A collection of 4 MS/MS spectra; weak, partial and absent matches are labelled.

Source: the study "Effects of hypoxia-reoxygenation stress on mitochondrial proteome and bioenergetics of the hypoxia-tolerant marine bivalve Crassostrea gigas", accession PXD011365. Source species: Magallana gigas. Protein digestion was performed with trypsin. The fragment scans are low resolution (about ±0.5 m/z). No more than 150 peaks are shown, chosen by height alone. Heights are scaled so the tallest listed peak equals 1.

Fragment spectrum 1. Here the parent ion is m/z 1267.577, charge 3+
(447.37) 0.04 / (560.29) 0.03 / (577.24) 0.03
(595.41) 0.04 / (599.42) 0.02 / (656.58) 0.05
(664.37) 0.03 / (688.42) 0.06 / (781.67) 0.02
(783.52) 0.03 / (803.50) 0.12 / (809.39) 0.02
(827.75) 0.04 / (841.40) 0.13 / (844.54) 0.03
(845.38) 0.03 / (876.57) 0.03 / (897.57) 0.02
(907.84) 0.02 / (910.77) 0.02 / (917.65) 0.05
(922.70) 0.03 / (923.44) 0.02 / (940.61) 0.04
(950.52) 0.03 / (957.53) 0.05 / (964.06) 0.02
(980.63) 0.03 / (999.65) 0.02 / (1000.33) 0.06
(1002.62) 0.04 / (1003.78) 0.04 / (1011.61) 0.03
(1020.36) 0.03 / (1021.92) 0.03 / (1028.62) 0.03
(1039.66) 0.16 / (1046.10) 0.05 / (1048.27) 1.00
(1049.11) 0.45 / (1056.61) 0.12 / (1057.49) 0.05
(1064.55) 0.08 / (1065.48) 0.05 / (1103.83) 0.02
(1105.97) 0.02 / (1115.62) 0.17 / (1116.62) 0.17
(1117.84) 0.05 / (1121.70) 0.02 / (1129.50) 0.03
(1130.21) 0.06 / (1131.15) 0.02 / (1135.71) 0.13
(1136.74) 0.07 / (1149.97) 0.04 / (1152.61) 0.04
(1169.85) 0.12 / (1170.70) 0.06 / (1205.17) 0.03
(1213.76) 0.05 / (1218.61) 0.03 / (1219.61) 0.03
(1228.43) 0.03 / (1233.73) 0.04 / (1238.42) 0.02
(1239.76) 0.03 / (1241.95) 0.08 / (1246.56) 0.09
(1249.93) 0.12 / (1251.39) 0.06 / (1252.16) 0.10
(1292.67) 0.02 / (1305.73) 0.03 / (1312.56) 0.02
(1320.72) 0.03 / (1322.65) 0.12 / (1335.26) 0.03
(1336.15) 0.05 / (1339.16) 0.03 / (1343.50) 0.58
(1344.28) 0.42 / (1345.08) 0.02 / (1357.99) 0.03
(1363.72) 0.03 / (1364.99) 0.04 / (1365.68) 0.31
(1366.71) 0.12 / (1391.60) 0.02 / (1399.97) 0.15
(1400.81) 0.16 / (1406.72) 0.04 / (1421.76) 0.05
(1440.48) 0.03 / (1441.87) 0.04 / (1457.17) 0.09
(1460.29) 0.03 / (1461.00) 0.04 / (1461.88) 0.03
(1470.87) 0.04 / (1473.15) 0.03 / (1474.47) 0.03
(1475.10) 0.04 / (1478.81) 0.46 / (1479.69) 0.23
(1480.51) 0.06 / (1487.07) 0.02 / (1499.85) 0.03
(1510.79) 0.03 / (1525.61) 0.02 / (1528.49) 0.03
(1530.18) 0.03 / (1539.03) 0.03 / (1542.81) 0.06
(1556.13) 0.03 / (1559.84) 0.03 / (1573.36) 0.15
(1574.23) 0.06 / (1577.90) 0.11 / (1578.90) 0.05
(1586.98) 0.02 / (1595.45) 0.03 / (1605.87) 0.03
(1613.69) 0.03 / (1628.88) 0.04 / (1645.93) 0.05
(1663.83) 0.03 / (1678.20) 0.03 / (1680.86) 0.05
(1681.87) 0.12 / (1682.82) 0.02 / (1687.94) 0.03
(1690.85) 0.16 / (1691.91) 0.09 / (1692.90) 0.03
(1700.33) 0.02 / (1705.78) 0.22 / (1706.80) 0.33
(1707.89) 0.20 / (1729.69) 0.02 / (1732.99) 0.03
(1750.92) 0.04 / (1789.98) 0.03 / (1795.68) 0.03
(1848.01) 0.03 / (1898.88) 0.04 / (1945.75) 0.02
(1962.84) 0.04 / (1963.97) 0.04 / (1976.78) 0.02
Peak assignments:
b5: 577.24
y6: 656.58
y7: 803.50
y15^2: 841.40
b8: 1002.62
y19-18^2: 1039.66
y19^2: 1048.27
b9: 1115.62
y11: 1219.61
y24^2: 1343.50
y25^2: 1399.97
y13: 1421.76
b13: 1542.81
b27^2: 1573.36
y15: 1681.87
y15 iso1: 1682.82
b14: 1705.78
ID: VLGFC(+57.02)DYFLPSDQYPPGYPYDSDDAN(+0.98)FPLTGLR
Reliability: 65%

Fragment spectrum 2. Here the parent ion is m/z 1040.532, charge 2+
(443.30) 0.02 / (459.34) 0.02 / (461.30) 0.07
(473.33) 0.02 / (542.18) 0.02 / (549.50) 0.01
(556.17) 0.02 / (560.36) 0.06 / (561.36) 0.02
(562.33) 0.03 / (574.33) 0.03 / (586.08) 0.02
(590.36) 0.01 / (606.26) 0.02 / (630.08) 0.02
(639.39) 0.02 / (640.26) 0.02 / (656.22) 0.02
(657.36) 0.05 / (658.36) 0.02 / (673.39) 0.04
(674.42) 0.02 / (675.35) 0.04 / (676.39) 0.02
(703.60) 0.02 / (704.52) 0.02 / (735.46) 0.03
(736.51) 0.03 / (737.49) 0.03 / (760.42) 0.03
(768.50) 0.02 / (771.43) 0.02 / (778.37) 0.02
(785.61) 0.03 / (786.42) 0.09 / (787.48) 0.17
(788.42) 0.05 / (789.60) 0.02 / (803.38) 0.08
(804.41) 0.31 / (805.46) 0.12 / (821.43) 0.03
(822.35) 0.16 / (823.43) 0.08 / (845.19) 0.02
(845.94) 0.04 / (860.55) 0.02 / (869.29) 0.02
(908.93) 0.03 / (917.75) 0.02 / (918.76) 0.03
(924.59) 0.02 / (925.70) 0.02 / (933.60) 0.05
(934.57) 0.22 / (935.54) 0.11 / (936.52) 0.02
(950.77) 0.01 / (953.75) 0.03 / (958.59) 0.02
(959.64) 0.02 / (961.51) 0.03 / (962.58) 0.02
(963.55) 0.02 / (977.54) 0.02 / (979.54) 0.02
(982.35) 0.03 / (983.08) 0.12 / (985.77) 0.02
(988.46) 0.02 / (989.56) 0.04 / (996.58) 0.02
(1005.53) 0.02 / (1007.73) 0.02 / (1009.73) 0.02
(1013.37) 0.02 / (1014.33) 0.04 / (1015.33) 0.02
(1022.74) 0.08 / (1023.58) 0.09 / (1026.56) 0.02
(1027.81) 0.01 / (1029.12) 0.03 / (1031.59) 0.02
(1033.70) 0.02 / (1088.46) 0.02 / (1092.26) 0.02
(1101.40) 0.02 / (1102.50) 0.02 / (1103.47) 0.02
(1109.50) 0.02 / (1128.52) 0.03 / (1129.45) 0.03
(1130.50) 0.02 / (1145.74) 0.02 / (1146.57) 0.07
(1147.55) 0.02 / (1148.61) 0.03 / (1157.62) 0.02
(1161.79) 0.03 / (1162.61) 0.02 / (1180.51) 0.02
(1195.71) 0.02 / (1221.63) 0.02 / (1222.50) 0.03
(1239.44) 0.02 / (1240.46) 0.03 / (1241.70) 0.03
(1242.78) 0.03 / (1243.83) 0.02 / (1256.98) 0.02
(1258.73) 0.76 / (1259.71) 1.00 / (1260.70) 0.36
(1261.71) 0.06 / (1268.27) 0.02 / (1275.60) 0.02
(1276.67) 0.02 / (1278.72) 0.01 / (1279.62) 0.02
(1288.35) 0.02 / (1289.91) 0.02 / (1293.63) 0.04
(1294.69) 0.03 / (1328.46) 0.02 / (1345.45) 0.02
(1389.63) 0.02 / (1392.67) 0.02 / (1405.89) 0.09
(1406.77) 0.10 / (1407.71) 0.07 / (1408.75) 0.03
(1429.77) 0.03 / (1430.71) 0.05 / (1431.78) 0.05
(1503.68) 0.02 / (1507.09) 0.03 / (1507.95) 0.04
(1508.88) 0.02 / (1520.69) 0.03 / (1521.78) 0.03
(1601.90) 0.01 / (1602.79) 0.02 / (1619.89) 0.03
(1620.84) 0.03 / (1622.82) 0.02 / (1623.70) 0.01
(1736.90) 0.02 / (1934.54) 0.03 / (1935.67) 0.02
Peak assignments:
b4: 459.34
y4: 461.30
y5: 560.36
y5 iso1: 561.36
b5: 574.33
b6-18: 657.36
y6: 673.39
y6 iso1: 674.42
b6: 675.35
b6 iso1: 676.39
y7: 787.48
y7 iso1: 788.42
b7-18: 804.41
b7-18 iso1: 805.46
b7: 822.35
b7 iso1: 823.43
y8: 934.57
y8 iso1: 935.54
b10-18: 1128.52
b10: 1146.57
b10 iso1: 1147.55
y10: 1161.79
y10 iso1: 1162.61
y11: 1258.73
b11-18: 1275.60
b11: 1293.63
b11 iso1: 1294.69
y12: 1405.89
b12: 1407.71
b12 iso1: 1408.75
b13: 1520.69
b13 iso1: 1521.78
b14-17: 1602.79
b14: 1619.89
b14 iso1: 1620.84
ID: TLEDN(+0.98)TFPQVFNIVNTVK
Reliability: 90%
Modified residues: deamidation on N5; Explained intensity: 40%

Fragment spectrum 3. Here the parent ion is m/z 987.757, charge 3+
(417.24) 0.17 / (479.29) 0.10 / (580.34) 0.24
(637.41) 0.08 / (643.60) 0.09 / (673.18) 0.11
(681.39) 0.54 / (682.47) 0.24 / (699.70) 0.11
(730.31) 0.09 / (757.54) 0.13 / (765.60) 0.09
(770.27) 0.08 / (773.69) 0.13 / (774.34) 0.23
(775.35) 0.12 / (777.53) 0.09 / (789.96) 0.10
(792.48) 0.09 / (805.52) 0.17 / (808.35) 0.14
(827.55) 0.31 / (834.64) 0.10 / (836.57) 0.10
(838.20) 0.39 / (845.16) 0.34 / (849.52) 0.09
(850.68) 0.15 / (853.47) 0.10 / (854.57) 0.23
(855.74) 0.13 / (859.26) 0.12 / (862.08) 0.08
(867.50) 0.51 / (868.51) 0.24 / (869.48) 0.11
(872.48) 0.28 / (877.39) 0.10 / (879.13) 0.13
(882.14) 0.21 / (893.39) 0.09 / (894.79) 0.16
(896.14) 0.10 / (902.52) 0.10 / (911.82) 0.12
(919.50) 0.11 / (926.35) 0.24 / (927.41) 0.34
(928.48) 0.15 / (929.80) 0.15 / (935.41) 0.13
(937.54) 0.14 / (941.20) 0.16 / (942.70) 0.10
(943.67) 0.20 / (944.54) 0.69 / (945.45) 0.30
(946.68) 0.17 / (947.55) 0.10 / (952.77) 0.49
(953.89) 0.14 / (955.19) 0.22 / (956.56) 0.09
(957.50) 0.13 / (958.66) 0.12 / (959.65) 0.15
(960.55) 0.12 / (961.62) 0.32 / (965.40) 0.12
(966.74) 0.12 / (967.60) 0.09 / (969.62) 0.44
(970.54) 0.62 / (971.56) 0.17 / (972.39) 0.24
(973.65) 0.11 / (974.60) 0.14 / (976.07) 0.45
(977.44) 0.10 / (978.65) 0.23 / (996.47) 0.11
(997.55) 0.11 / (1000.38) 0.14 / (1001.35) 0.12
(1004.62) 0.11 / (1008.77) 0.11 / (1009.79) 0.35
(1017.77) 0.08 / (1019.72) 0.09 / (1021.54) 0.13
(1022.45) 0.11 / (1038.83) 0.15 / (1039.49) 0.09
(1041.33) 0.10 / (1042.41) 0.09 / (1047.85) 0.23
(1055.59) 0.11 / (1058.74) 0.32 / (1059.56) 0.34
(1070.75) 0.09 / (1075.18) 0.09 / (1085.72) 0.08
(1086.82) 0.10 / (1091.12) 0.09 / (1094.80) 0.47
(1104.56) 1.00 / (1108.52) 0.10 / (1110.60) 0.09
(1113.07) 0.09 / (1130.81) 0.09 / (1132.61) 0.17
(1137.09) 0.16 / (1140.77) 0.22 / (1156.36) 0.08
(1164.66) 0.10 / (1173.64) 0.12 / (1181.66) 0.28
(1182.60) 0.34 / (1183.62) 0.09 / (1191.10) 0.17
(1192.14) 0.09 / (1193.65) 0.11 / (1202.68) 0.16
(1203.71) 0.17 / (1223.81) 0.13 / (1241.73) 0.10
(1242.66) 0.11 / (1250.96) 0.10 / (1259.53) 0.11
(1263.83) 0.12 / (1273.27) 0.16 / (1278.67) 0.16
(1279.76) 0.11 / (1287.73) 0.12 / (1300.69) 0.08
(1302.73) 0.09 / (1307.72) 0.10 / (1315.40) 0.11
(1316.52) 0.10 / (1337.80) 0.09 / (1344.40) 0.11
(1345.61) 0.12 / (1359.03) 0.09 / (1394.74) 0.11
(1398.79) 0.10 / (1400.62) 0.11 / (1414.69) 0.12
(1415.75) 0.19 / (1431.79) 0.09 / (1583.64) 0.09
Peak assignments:
y3: 417.24
y4: 580.34
y5: 681.39
y5 iso1: 682.47
b13^2 or y12-18^2: 765.60
b6: 774.34
b6 iso1: 775.35
y13^2: 838.20
y6-18: 849.52
y6: 867.50
y6 iso1: 868.51
b8-17: 927.41
b8-17 iso1: 928.48
b8: 944.54
b8 iso1: 945.45
y15^2: 952.77
y7: 996.47
y16^2: 1009.79
y18^2: 1094.80
y8-17: 1108.52
b10: 1173.64
y9: 1182.60
y9 iso1: 1183.62
b21^2: 1273.27
y10: 1345.61
b12 or y11-18: 1414.69
ID: EQWDSQAVNDLQDSYGQ(+0.98)EWTYNQR
Reliability: 45%
Not ruled out: EQWDSQAVNDLQ(+0.98)DSYGQEWTYNQR 25%; EQWDSQAVN(+0.98)DLQDSYGQEWTYNQR 20%

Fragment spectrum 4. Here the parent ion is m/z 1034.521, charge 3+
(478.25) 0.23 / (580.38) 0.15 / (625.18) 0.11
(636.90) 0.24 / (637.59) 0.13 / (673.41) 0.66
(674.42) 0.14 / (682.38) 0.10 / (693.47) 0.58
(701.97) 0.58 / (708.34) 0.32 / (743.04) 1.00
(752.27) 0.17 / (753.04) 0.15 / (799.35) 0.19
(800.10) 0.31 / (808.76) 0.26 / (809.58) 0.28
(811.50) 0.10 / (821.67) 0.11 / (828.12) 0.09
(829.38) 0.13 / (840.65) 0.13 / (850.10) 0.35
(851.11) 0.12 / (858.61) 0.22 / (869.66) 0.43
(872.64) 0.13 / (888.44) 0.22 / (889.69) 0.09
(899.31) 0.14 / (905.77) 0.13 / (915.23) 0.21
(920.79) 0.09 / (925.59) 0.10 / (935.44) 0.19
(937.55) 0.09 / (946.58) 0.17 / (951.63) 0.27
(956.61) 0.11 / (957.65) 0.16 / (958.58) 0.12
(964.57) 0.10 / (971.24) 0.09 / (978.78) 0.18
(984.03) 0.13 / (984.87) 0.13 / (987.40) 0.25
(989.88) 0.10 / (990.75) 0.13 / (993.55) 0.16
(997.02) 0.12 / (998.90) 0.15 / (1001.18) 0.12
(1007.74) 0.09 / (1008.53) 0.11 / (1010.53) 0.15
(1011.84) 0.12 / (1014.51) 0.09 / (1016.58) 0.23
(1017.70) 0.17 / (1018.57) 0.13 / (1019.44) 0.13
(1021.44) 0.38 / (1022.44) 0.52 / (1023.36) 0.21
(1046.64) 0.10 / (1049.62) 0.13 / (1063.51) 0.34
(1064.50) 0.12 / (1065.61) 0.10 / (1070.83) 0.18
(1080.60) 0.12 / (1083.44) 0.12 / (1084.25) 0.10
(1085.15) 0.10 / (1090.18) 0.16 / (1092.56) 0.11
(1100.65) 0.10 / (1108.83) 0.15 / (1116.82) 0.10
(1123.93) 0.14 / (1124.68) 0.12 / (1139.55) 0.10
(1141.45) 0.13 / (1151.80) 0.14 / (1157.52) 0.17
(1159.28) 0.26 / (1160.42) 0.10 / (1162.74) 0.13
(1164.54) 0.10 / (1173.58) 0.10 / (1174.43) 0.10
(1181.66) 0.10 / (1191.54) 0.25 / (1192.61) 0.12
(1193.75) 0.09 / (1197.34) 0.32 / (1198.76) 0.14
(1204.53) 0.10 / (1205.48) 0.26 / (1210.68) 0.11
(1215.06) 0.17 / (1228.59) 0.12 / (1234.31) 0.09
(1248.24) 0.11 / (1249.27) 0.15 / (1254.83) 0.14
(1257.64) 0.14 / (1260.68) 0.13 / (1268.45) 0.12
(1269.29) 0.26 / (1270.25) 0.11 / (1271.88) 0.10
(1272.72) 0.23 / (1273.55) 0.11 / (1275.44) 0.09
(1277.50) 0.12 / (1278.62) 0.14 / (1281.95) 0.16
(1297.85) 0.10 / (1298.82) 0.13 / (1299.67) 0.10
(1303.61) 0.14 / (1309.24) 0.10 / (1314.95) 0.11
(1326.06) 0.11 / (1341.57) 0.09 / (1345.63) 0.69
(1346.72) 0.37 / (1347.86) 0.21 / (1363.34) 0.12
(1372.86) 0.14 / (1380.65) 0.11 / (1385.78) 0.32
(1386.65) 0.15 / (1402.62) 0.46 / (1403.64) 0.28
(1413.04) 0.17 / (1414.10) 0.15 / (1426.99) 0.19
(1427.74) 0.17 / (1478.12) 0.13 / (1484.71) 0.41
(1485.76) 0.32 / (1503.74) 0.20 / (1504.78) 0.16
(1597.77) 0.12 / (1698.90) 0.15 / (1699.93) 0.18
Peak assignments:
y4: 478.25
y12^2: 673.41
b12^2: 693.47
y13^2: 701.97
y6: 708.34
b13^2: 743.04
b15^2: 850.10
y16^2: 858.61
b16-18^2: 869.66
y17^2: 915.23
y8: 935.44
y9: 1063.51
y9 iso1: 1064.50
y10-18: 1173.58
y10: 1191.54
y10 iso1: 1192.61
b22^2: 1197.34
y12: 1345.63
y12 iso1: 1346.72
b12: 1385.78
b12 iso1: 1386.65
y13: 1402.62
y13 iso1: 1403.64
b13: 1484.71
b13 iso1: 1485.76
y14: 1503.74
y14 iso1: 1504.78
b14: 1597.77
b15: 1698.90
b15 iso1: 1699.93
ID: VMSDLQDEQILLVLTGPGQQNITEAMEK as its M+1 isotope
Reliability: 90%
Modified residues: none; Explained intensity: 36%